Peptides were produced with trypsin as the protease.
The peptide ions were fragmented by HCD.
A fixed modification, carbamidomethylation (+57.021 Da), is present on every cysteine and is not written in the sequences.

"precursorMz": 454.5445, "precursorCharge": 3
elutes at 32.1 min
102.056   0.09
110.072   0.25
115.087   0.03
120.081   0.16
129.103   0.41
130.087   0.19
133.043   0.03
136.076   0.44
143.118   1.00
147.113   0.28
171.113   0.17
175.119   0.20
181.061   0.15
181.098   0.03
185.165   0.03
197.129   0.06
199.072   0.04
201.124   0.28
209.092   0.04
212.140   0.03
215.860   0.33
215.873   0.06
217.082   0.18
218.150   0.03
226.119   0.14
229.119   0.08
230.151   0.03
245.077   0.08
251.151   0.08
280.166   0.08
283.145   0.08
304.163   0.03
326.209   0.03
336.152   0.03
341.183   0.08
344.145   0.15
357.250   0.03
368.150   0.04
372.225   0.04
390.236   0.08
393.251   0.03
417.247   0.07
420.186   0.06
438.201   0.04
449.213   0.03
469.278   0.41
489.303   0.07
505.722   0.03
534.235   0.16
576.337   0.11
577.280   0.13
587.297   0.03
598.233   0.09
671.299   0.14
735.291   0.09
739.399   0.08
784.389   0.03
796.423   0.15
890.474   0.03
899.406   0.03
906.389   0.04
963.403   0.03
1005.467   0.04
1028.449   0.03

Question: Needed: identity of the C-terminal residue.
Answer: Lysine [K].

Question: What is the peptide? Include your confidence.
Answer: GIVEDIHCGSM[Oxidation]K
Assignment confidence: near certain

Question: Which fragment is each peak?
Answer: 147.113 y_1 | 438.201 y_4 | 598.233 y_5 | 735.291 y_6 | 368.150 y_6²⁺ | 963.403 y_8 | 171.113 b_2 | 129.103 y_1-H2O | 130.087 y_1-NH3 | 230.151 y_2-CH4SO | 534.235 y_5-CH4SO | 336.152 y_6-CH4SO²⁺ | 899.406 y_8-CH4SO | 1028.449 y_9-CH4SO | 143.118 a_2 | 344.145 internal-VED | 102.056 imm(E) | 110.072 imm(H) | 133.043 imm(C(cam))
Probably mixed in: LGYSVTAAK/2 at m/z 455.26, with 218.150 y_2 | 390.236 y_4 | 489.303 y_5 | 576.337 y_6 | 739.399 y_7 | 796.423 y_8